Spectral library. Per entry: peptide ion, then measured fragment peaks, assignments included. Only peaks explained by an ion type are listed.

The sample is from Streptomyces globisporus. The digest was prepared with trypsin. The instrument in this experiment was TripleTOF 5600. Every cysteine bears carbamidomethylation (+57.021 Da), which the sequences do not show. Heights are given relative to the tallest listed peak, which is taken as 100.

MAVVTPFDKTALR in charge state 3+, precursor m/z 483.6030
104.053=54 = imm M
175.090=66 = a2
203.083=76 = b2
302.150=16 = b3
474.264=72 = y8++
524.795=68 = y9++
574.328=27 = y10++
623.864=100 = y11++
659.387=66 = y12++
703.416=22 = y6
850.470=15 = y7
947.535=54 = y8
1048.563=22 = y9
Probability: 99%

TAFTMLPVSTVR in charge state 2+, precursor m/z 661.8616
104.053=3 = imm M
120.080=29 = imm F
145.097=18 = a2
173.091=18 = b2
175.117=5 = y1
201.122=4 = internal-TV
221.128=5 = internal-FT-CO
231.112=6 = internal-FT-H2O
249.124=7 = internal-FT
320.160=8 = b3
385.204=4 = internal-PVST
403.201=7 = b4-H2O
421.216=3 = b4
462.269=5 = y4
534.232=7 = b5-H2O
552.242=3 = b5
640.371=3 = y6-H2O
647.330=4 = b6-H2O
658.385=100 = y6
771.476=36 = y7
902.524=31 = y8
1003.551=19 = y9
1150.623=6 = y10
Probability: 99%